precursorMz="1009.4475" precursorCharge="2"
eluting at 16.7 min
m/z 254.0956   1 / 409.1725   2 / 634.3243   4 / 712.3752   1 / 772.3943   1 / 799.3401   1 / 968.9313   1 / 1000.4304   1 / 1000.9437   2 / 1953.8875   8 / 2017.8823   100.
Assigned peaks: 409.1725 (y3), 772.3943 (y6), 1000.4304 (p-18^2), 1000.9437 (p-17^2), 2017.8823 (p)
Candidates, best first: {"YEQSPDHHHDHLIDM(+15.99)K": "60%"}

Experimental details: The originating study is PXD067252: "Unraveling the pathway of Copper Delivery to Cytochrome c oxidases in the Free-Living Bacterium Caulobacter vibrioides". Organism of origin: Caulobacter vibrioides NA1000. Sample details: strain: NA1000; material: whole cells. Digested with trypsin. Source instrument: timsTOF Pro.